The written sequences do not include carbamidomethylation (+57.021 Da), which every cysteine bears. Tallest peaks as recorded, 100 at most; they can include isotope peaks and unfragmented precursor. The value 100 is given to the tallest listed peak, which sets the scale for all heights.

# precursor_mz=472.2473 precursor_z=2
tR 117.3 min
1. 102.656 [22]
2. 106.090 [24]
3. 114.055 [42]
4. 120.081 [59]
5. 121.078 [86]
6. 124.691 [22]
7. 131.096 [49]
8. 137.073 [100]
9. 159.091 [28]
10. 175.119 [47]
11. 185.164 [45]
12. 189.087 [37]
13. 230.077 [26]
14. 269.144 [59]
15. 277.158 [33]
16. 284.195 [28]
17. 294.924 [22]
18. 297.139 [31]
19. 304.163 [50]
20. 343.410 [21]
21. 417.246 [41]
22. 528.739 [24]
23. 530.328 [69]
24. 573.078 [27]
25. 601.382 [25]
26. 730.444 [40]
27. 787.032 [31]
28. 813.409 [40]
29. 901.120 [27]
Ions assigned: 114.055 b1, 175.119 y1, 304.163 y2, 417.246 y3, 530.328 y4, 813.409 y7-NH3
ID: (ac)-ADNALLER 99%
Modifications: acetylation on the N-terminus | Elemental formula: C39H66N12O15 | Precursor mass error: +3.2 ppm | Explained intensity: 25% | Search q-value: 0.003 | From protein: Diacylglycerol kinase (LOC112280205, A0A2K1KTW9) | Location: 2-9 | Protein's organism: Physcomitrium patens | Stretches of unproven order: D2-A4

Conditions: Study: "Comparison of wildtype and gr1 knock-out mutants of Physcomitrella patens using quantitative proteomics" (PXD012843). In terms of species, the sample is from Physcomitrium patens. Conditions of this sample: material: protonema; treatment: low light; mixed genotypes: wild type background (plastid roGFP2 sensor line) and gr1 knockout. Digestion enzyme: trypsin. Instrument used: Q Exactive. Fragmentation used: HCD.